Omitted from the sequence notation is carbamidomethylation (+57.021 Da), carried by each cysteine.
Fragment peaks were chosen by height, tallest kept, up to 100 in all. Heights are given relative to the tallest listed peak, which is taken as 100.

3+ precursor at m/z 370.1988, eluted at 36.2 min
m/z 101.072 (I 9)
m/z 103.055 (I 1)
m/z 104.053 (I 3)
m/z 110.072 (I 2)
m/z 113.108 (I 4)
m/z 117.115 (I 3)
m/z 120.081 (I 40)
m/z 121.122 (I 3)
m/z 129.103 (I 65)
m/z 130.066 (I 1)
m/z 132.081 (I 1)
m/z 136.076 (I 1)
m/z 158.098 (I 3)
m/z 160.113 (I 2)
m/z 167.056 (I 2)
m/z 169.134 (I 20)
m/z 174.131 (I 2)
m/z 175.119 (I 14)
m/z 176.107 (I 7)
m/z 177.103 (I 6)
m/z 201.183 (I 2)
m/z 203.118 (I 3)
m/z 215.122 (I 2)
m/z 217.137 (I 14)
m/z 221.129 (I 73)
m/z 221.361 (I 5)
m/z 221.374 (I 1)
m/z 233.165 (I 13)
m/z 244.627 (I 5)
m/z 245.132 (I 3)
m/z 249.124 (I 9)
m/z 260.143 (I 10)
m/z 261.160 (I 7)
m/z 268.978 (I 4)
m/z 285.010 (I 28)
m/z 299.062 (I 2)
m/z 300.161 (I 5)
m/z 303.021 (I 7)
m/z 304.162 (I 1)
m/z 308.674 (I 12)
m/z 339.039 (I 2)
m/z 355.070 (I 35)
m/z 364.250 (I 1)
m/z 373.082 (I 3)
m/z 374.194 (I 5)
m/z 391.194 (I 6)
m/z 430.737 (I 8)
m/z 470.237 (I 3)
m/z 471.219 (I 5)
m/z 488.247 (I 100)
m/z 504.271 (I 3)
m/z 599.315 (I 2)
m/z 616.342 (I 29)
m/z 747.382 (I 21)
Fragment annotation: y1 +R at 175.119, y2 +E at 304.162, y3 +S at 391.194, y4 +P at 488.247, y4(2+) at 244.627, y5 +K at 616.342, y5(2+) at 308.674, y6 +M at 747.382, y6(2+) at 374.194, y7(2+) +L at 430.737, y8(2+) +F at 504.271, b2 +TF at 249.124, y4-H2O at 470.237, y4-NH3 at 471.219, y5-NH3 at 599.315, y5-NH3(2+) at 300.161, a2 at 221.129, internal LM-CO at 217.137, internal FL-CO at 233.165, internal LM at 245.132, internal MK at 260.143, internal FL at 261.160, M immonium at 104.053, F immonium at 120.081
Likeliest peptide: TFLMKPSER
Confidence in the match: 99%
Elemental formula: C49H81N13O14S
Calculated monoisotopic mass: 1107.5747 Da
Mass error: -0.1 ppm
Share of listed intensity explained: 64%
Bonds covered: 8 of 8
From protein: Methylmalonate-semialdehyde/malonate-semialdehyde dehydrogenase [acylating], mitochondrial (ALDH6A1, Q02252)
Residues: 205-213
Taxon: Homo sapiens
Order not shown by the fragments: none

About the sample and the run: The sample was obtained from Homo sapiens. Sample conditions: material: kidney tissue; method: LC-MS/MS, Q Exactive HF. Spectra were acquired by HCD fragmentation.